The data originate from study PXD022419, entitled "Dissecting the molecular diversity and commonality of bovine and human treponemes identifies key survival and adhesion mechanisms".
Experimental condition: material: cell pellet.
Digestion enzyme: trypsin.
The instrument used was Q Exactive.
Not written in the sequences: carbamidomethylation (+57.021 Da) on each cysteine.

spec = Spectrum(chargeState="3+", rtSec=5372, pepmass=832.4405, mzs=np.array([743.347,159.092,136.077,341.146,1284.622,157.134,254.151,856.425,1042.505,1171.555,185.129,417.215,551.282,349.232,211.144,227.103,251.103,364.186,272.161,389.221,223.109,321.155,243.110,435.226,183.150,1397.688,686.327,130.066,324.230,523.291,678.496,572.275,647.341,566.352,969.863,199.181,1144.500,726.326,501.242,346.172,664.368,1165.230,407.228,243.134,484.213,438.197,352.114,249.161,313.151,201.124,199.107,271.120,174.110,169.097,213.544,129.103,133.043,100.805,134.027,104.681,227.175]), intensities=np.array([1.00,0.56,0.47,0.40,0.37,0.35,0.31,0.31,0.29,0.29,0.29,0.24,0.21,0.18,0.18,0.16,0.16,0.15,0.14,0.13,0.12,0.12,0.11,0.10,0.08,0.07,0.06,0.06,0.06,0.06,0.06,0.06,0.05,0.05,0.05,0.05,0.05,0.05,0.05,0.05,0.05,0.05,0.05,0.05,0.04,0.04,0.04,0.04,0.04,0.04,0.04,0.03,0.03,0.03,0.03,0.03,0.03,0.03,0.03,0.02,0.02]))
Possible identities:
1. ALSYIPENPLILEWLGNAYYR | confident
Modifications: none
Calculated monoisotopic mass: 2494.2896 Da
Precursor mass error: +4.0 ppm
Matched intensity: 86%
Cleavages seen: 11 of 20
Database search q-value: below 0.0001
Protein match: Tetratricopeptide repeat protein (FUT82_11740, A0A0B7H223)
Protein positions: 68-88
Neutral mass: 2494.300 Da
Peak labels: 743.35 is y6, 159.09 is imm W, 136.08 is imm Y, 341.15 is internal-PEN, 1284.62 is y10, 157.13 is a2, 254.15 is b3-H2O, 856.43 is y7, 1042.51 is y8, 1171.56 is y9, 185.13 is b2, 417.22 is b4-H2O, 551.28 is internal-PENPL, 211.14 is internal-IP, 227.10 is internal-PE, 251.10 is internal-SY, 364.19 is internal-LSY, 272.16 is b3, 223.11 is internal-SY-CO, 321.16 is y2-NH3, 243.11 is internal-GNA, 435.23 is b4, 183.15 is internal-IP-CO, 686.33 is y5, 324.23 is internal-PLI, 572.28 is y4, 566.35 is internal-PLILE, 199.18 is internal-LI-CO, 726.33 is y6-NH3, 501.24 is y3, 664.37 is internal-PENPLI, 407.23 is a4, 243.13 is internal-LE, 484.21 is y3-NH3, 438.20 is internal-PENP, 201.12 is internal-LS, 199.11 is internal-PE-CO, 227.18 is internal-LI